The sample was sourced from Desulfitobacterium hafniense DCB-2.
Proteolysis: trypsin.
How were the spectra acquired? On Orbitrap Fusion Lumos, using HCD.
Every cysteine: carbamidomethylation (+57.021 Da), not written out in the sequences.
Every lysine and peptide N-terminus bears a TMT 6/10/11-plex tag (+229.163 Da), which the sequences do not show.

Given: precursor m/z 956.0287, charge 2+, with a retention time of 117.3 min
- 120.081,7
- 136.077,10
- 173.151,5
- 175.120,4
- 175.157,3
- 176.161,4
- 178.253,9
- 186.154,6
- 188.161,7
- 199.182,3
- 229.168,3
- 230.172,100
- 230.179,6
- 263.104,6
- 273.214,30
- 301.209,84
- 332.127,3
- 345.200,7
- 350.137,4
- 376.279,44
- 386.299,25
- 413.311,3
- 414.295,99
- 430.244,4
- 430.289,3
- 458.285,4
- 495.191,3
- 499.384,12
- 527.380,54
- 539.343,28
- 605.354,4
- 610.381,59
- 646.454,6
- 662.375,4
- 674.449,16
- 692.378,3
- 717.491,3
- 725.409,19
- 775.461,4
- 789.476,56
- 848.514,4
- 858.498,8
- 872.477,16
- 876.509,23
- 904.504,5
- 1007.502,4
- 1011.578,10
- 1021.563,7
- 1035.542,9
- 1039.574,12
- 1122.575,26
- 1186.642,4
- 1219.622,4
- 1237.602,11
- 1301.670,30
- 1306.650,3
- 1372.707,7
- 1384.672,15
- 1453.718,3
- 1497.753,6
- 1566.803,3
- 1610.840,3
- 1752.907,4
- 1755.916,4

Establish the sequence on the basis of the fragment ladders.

The precursor at m/z 956.0287 with charge 2+ has a neutral mass of 1910.043 Da.

In the y series, reading runs from the C-terminus and begins at water plus a proton (19.018):
y1 376.279: +357.261 = K(+229.16)
y2 539.343: +163.064 = Y
y3 610.381: +71.038 = A
y4 725.409: +115.028 = D
y5 872.477: +147.068 = F
y6 1035.542: +163.065 = Y
y7 1122.575: +87.033 = S
y8 1237.602: +115.027 = D
y9 1384.672: +147.070 = F
y10 1497.753: +113.081 = L/I
y11 1610.840: +113.087 = L/I
Step from the final y ion to the whole peptide (MH+): 300.21 = A with the terminal +229.16

The b ions, taken from the N-terminus, build up from a proton (1.007):
b1 301.209: +300.202 = A with the terminal +229.16
b2 414.295: +113.086 = L/I
b3 527.380: +113.085 = L/I
b4 674.449: +147.069 = F
b5 789.476: +115.027 = D
b6 876.509: +87.033 = S
b7 1039.574: +163.065 = Y
b8 1186.642: +147.068 = F
b9 1301.670: +115.028 = D
b10 1372.707: +71.037 = A
Step from the final b ion to the whole peptide (MH+ - H2O): 520.33 = possibly K(+229.16) + Y (order not shown)

ALIFDSYFDAYK matches; calculated mass 1910.023 Da. The mass differences alone cannot distinguish L from I.

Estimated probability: 0.99
Assignments: 120.081 = immonium F, 136.077 = immonium Y, 230.172 = cleaved tag, 263.104 = int. FD, 273.214 = a1, 301.209 = b1, 332.127 = int. FDS-H2O, 350.137 = int. FDS, 376.279 = y1, 386.299 = a2, 414.295 = b2, 499.384 = a3, 527.380 = b3, 539.343 = y2, 610.381 = y3, 646.454 = a4, 674.449 = b4, 725.409 = y4, 789.476 = b5, 848.514 = a6, 858.498 = b6-H2O, 872.477 = y5, 876.509 = b6, 1011.578 = a7, 1021.563 = b7-H2O, 1035.542 = y6, 1039.574 = b7, 1122.575 = y7, 1186.642 = b8, 1237.602 = y8, 1301.670 = b9, 1372.707 = b10, 1384.672 = y9, 1497.753 = y10, 1610.840 = y11